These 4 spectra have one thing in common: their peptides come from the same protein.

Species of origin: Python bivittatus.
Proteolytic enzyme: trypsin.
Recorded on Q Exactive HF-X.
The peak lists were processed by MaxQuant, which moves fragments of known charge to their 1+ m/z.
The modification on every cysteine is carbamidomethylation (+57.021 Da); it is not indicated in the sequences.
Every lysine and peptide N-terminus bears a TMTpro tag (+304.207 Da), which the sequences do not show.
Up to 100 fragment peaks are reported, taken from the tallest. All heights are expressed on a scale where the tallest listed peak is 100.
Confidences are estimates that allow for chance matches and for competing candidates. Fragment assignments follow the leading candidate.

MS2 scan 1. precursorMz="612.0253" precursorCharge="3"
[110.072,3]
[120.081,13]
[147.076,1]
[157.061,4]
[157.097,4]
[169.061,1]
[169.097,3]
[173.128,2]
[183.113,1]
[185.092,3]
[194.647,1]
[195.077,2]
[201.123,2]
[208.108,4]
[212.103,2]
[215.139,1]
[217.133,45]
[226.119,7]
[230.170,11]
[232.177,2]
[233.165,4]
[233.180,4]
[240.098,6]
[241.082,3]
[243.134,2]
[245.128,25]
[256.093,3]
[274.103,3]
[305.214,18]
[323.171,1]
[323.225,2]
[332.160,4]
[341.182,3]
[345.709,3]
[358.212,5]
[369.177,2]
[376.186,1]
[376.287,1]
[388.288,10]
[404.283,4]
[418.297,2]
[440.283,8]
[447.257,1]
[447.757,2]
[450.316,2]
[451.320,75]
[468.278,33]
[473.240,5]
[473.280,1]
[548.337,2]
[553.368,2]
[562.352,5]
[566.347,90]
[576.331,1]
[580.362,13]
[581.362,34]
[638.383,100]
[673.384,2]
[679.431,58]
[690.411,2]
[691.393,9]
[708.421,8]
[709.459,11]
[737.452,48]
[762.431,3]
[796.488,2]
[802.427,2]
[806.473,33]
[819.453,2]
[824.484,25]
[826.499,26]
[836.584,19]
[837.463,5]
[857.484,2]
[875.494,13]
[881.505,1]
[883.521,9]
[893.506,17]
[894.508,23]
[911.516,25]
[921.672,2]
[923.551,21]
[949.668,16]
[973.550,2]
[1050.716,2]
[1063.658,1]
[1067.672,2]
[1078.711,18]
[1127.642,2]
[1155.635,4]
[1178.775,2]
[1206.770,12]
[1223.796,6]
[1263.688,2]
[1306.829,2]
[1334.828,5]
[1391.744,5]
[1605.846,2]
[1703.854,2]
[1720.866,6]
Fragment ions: immonium F 120.081 | internal GV 157.097 | internal SP 185.092 | internal PF-CO 217.133 | internal PF 245.128 | tag ion 305.214 | internal SPF 332.160 | internal PFL 358.212 | internal FLD 376.186 | a1 440.283 | y1 451.320 | b1 468.278 | internal PFLD 473.240 | y2-H2O 548.337 | a2 553.368 | y2 566.347 | b2 581.362 | b3 638.383 | y3 679.431 | a4 709.459 | b4 737.452 | a5 796.488 | b5-H2O 806.473 | b5 824.484 | y4 826.499 | a6 883.521 | b6-H2O 893.506 | b6 911.516 | y5 923.551 | a8 1127.642 | b8 1155.635
Candidate sequences: {"YLGVSSPFLDK": "very strong"}

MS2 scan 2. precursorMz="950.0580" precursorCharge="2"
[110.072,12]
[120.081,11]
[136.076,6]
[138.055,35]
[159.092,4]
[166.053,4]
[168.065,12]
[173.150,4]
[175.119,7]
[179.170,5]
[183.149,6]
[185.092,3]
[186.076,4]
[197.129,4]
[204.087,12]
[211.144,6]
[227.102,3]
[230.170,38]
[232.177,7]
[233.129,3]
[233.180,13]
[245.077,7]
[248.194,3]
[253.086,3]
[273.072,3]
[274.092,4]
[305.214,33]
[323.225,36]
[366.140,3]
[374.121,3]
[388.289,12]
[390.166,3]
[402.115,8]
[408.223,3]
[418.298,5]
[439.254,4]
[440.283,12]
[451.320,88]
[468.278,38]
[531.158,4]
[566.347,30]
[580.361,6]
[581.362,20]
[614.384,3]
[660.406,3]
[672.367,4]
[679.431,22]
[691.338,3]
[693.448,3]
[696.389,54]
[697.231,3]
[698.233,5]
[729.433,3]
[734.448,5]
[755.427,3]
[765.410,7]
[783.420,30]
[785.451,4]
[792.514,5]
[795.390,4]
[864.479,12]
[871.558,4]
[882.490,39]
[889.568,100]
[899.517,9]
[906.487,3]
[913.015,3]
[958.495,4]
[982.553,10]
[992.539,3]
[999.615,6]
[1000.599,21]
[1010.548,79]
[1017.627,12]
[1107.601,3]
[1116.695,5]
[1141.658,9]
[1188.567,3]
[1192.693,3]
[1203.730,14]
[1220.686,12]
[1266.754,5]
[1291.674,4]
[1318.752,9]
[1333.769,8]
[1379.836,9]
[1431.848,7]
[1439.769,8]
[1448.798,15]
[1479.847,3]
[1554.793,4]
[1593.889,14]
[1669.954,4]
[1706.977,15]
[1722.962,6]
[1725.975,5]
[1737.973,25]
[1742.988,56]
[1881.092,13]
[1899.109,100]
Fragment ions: immonium Y 136.076 | internal PL-CO 183.149 | internal PL 211.144 | tag ion 305.214 | internal PLLD 439.254 | a1 440.283 | y1 451.320 | b1 468.278 | y2 566.347 | b2 581.362 | y3 679.431 | b3 696.389 | a4 755.427 | b4-H2O 765.410 | b4 783.420 | y4 792.514 | b5-H2O 864.479 | y5-H2O 871.558 | b5 882.490 | y5 889.568 | a6 982.553 | b6-H2O 992.539 | y6-H2O 999.615 | y6-NH3 1000.599 | b6 1010.548 | y6 1017.627 | b7 1107.601 | y7 1116.695 | a8 1192.693 | y8 1203.730 | b8 1220.686 | y9 1318.752 | b9 1333.769 | y10 1431.848 | b10 1448.798 | parent 1899.109
Candidate sequences: {"YLDSVQPLLDK": "very strong"}

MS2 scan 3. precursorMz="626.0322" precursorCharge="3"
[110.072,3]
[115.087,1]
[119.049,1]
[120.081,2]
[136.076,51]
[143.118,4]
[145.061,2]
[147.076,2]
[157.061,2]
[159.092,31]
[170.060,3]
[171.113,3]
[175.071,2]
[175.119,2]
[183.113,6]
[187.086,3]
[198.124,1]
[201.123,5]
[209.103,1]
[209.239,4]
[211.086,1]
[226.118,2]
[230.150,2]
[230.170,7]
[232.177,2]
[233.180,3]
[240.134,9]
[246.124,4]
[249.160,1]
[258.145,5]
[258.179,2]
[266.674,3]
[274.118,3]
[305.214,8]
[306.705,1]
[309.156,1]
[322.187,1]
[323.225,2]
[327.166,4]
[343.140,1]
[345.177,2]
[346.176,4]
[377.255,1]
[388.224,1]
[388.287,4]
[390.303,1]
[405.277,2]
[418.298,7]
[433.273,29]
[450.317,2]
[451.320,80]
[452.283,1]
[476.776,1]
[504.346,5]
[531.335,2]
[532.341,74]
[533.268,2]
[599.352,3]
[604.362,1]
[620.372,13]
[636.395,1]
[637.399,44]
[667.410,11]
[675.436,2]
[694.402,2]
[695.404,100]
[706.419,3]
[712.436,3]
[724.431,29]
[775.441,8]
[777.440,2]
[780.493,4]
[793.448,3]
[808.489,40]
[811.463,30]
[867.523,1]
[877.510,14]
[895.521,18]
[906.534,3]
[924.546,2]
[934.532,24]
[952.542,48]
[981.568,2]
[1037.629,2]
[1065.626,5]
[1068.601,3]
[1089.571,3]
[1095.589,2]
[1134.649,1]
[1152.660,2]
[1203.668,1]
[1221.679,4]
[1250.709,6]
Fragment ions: immonium Y 136.076 | internal GL-CO 143.118 | internal SG 145.061 | internal SS-CO 147.076 | internal SS-H2O 157.061 | immonium W 159.092 | internal GL 171.113 | internal SS 175.071 | internal LS-H2O 183.113 | internal LS 201.123 | internal LSG-H2O 240.134 | internal SW-CO 246.124 | internal LSG 258.145 | internal SW 274.118 | tag ion 305.214 | internal SGLS 345.177 | a1 405.277 | b1 433.273 | y1 451.320 | a2 504.346 | b2 532.341 | y2-NH3 620.372 | y2 637.399 | a3 667.410 | b3 695.404 | y3-H2O 706.419 | y3 724.431 | a4 780.493 | y4-H2O 793.448 | b4 808.489 | y4 811.463 | a5 867.523 | b5-H2O 877.510 | b5 895.521 | y5-H2O 906.534 | y5 924.546 | b6-H2O 934.532 | b6 952.542 | y6 981.568 | a7 1037.629 | b7 1065.626 | y7 1068.601 | b8-H2O 1134.649 | b8 1152.660 | b9-H2O 1221.679
Candidate sequences: {"QVYLSGLSSWK": "very strong"}

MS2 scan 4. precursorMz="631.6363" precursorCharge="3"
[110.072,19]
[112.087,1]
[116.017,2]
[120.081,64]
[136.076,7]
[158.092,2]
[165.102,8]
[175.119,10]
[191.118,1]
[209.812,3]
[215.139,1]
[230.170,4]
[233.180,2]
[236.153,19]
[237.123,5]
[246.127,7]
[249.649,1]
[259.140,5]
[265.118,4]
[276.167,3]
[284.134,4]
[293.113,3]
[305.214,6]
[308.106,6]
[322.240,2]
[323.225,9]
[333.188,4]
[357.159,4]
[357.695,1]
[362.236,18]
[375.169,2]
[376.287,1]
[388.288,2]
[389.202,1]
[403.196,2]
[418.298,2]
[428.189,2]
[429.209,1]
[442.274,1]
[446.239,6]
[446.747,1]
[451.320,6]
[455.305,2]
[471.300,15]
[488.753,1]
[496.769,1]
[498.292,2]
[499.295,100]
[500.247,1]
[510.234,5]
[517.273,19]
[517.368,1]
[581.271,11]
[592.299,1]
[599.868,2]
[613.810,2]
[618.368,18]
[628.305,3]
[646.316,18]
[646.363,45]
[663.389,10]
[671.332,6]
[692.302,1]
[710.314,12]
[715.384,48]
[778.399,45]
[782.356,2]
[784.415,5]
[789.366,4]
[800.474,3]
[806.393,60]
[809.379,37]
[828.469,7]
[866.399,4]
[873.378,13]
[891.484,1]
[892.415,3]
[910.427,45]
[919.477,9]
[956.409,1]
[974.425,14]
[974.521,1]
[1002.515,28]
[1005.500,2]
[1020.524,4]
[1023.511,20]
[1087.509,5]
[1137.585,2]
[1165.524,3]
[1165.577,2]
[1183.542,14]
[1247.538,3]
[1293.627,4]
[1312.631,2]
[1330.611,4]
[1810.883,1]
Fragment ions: immonium H 110.072 | immonium R-NH3 112.087 | immonium F 120.081 | immonium Y 136.076 | y1-NH3 158.092 | y1 175.119 | internal LT 215.139 | internal TY-CO 237.123 | y2-NH3 259.140 | internal TY 265.118 | y2 276.167 | internal YE 293.113 | tag ion 305.214 | internal FC 308.106 | internal CLT-H2O 357.159 | b1 362.236 | internal CLT 375.169 | y7-H2O^2 428.189 | y4-CH4SO 446.239 | a2 471.300 | b2 499.295 | y4 510.234 | y5-CH4SO 517.273 | y5 581.271 | b7^2 592.299 | a3 618.368 | y6-CH4SO 646.316 | b3 646.363 | y6-H2O 692.302 | y6 710.314 | a4 778.399 | b4 806.393 | b11^2 809.379 | y7 873.378 | a5 891.484 | y8-CH4SO 910.427 | b5 919.477 | y8-H2O 956.409 | y8 974.425 | b6-H2O 1002.515 | b6 1020.524 | y9-CH4SO 1023.511 | y9 1087.509 | b7-H2O 1165.577 | y10-CH4SO 1183.542 | y10 1247.538 | b8 1312.631 | y11-CH4SO 1330.611
Candidate sequences: {"GHFCLTYEASM[Oxidation]TR": "very strong"}

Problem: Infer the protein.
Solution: Carnitine O-palmitoyltransferase 1, muscle isoform (CPT1B, A0A9F2REA5).

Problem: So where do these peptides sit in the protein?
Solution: QVYLSGLSSWK (30-40), YLDSVQPLLDK (188-198), GHFCLTYEASMTR (583-595), YLGVSSPFLDK (666-676).

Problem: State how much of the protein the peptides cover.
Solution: Coverage = 46/780 residues = 6%.